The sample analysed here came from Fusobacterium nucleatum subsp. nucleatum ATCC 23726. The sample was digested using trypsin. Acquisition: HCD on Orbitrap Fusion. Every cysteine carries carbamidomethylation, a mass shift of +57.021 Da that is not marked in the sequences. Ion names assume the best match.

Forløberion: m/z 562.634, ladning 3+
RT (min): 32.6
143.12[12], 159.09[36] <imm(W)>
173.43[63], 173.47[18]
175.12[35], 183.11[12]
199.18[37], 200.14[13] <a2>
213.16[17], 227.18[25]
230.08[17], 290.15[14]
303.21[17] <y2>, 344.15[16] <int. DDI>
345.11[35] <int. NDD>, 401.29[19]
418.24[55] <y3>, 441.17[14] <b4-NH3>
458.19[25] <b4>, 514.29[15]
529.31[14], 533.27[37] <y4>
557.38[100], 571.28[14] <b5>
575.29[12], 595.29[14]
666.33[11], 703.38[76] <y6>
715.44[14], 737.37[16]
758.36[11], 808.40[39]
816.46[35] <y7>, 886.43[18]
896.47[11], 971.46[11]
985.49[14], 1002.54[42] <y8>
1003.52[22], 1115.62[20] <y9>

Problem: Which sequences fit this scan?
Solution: INDDIIWIGIN(+0.98)DRK [secure, 99%]

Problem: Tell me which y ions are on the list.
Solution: y2, y3, y4, y6, y7, y8 and y9.

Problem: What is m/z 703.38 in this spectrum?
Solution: Peak at m/z 703.38, assigned y6: the last 6 residues (GINDRK), charge 1+.

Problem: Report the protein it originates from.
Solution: Metallo-beta-lactamase domain protein (fprA, D5RFV7), residues 7 to 20.